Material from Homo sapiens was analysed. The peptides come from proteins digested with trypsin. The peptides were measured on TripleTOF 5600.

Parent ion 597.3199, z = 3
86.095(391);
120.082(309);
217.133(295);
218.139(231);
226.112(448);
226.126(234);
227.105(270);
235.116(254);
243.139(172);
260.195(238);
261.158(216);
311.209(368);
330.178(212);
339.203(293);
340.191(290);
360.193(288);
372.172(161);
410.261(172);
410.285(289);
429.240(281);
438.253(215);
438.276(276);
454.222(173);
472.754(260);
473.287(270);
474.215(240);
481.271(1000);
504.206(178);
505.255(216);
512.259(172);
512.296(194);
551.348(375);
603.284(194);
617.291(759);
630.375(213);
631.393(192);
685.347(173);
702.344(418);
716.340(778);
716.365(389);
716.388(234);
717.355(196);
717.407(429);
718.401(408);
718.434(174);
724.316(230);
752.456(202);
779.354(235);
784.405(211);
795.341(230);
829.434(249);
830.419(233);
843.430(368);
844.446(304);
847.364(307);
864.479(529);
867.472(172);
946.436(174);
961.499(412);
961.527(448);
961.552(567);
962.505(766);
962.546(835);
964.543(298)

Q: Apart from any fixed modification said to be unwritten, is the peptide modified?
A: No modifications to list.

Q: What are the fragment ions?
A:
- 260.195: y2
- 630.375: y6
- 717.407: y7
- 864.479: y8
- 961.527: y9
- 481.271: y9²⁺
- 504.206: b5
- 617.291: b6
- 716.365: b7
- 829.434: b8
- 472.754: y9-NH3²⁺
- 339.203: PGAL internal
- 551.348: PGALVI internal
- 86.095: Imm-L/I
- 120.082: Imm-F

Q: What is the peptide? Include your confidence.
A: YDPGALVIPFSGALELK, probability 0.99

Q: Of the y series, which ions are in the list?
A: y2, y6, y7, y8 and y9.